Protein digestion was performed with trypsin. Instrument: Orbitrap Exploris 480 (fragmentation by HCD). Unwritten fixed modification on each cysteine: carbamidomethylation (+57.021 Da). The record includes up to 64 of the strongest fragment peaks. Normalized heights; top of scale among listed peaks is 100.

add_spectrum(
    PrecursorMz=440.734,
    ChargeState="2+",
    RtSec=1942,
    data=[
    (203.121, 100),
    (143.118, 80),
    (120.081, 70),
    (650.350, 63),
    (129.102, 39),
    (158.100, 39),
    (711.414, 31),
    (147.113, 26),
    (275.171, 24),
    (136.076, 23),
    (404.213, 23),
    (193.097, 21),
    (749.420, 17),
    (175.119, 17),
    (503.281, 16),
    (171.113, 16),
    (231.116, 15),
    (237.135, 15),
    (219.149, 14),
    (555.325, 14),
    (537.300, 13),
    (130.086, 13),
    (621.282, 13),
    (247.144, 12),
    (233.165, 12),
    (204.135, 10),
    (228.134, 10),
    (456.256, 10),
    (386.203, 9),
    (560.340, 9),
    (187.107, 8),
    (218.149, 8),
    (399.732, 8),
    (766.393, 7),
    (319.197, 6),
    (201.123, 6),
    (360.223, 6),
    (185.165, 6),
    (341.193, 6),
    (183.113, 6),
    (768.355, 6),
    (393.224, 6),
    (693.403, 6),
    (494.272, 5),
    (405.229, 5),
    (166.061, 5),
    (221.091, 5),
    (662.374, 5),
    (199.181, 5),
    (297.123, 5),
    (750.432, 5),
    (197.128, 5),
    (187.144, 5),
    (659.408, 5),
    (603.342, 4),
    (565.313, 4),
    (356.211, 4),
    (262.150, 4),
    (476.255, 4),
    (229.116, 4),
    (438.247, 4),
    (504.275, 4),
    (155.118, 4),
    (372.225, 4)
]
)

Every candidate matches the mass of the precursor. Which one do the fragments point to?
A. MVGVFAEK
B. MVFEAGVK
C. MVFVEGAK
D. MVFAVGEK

(C)
Series b and y, matched ions: 4 for A, 5 for B, 8 for C and 5 for D.

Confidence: 99%
Peaks accounted for: 203.12 -> a2, 120.08 -> imm(F), 650.35 -> y6, 129.10 -> y1-H2O, 147.11 -> y1, 275.17 -> y3, 404.21 -> y4, 749.42 -> y7, 503.28 -> y5, 231.12 -> b2, 219.15 -> internal VF-CO, 130.09 -> y1-NH3, 247.14 -> internal VF, 386.20 -> y4-H2O, 218.15 -> y2, 201.12 -> y2-NH3